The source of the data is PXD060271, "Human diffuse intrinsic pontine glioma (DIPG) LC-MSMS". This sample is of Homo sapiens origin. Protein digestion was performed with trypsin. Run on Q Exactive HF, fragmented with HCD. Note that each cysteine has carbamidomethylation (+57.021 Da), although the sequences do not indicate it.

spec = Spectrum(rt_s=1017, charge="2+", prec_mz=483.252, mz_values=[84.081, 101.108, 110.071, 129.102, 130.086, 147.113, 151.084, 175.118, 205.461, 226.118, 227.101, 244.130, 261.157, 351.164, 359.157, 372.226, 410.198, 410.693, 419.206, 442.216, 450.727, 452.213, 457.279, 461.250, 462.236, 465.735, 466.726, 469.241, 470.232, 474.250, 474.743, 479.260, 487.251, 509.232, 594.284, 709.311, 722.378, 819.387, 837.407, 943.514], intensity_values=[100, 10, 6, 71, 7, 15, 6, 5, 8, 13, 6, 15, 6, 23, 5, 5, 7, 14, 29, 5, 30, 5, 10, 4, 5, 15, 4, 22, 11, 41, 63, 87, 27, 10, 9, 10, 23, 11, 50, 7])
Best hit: KDKDPVNK plus a sodium ion in place of a proton (+21.982 Da), site not determined - fairly confident, 90%
Source protein: Small ribosomal subunit protein eS25 (RPS25, P62851)
Assignments: 84.08 is immonium K-17, 101.11 is a1, 129.10 is y1-18, 130.09 is y1-17, 147.11 is y1, 226.12 is b2-18, 227.10 is b2-17, 244.13 is b2, 261.16 is y2, 372.23 is b3, 410.20 is b7^2, 410.69 is y7-17^2, 419.21 is y7^2, 457.28 is y4, 474.25 is precursor-18^2, 474.74 is precursor-17^2, 509.23 is b4, 594.28 is y5, 722.38 is y6, 819.39 is b7, 837.41 is y7